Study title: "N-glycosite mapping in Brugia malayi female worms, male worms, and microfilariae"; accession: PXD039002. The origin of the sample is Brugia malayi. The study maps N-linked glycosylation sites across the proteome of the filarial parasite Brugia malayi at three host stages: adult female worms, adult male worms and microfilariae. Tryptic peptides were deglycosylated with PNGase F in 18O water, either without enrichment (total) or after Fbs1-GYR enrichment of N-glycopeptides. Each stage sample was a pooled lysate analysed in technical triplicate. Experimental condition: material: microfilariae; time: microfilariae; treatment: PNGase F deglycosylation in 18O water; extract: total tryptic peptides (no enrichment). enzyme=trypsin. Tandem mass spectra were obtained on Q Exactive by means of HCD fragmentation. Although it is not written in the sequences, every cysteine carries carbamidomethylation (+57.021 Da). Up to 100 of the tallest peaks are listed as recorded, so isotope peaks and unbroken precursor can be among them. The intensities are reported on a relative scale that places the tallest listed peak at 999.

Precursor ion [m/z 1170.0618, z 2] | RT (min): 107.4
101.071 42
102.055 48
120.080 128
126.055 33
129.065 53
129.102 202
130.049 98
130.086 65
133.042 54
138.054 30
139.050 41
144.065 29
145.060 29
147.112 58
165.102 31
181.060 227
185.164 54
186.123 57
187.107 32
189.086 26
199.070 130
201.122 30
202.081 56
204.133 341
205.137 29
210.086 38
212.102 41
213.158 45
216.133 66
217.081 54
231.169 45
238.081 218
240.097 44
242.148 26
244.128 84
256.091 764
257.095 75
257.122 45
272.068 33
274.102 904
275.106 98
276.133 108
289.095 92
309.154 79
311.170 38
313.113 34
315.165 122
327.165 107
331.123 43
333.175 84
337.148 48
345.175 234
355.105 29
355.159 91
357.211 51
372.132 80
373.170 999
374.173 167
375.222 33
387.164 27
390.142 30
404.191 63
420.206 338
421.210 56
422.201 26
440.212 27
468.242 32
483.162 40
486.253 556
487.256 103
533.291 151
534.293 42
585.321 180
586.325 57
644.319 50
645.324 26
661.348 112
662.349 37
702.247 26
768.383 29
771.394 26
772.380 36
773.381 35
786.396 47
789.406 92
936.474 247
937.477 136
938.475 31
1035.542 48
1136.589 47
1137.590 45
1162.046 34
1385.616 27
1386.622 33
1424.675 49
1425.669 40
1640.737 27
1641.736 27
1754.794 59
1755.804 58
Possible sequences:
  (+42.01)-SSGVLVNSECQTVFQQLSEGK (confidence 99%)
Modifications: acetylation on the N-terminus
Chemical formula: C98H159N27O37S
Calculated monoisotopic mass: 2338.1111 Da
Cleavages seen: 19 of 20
Source protein: Actin-depolymerizing factor 1, putative (Bm636, A0A0K0JMU6)
Location: 2-22
Organism: Brugia malayi
Assigned peaks:
101.071 imm Q
102.055 a1
120.080 imm F
129.102 y1-18
130.049 b1
130.086 y1-17
133.042 imm C(cam)
145.060 internal-SG
147.112 y1
185.164 internal-VL-28
186.123 y2-18
187.107 y2-17
189.086 a2
199.070 b2-18
201.122 internal-TV
202.081 internal-NS
204.133 y2
205.137 y2 M+1
213.158 internal-VL
217.081 b2
242.148 internal-QL
244.128 internal-SGV
256.091 b3-18
257.095 b3-18 M+1
257.122 internal-QQ
274.102 b3
275.106 b3 M+1
276.133 internal-FQ
289.095 internal-CQ
313.113 internal-NSE-18
315.165 y3-18
331.123 internal-NSE
333.175 y3
345.175 a4
355.159 b4-18
357.211 internal-SGVL
372.132 internal-CQT-18
373.170 b4
374.173 b4 M+1
390.142 internal-CQT
404.191 internal-FQQ
420.206 y4
421.210 y4 M+1
468.242 b5-18
486.253 b5
487.256 b5 M+1
533.291 y5
534.293 y5 M+1
585.321 b6
586.325 b6 M+1
644.319 y6-17
645.324 y6-17 M+1
661.348 y6
662.349 y6 M+1
768.383 b8-18
771.394 y7-18
772.380 y7-17
773.381 y7-17 M+1
786.396 b8
789.406 y7
936.474 y8
937.477 y8 M+1
938.475 y8 M+2
1035.542 y9
1136.589 y10
1137.590 y10 M+1
1386.622 b13-17
1424.675 y12
1425.669 y12 M+1
1640.737 y14
1641.736 y14 M+1
1754.794 y15
1755.804 y15 M+1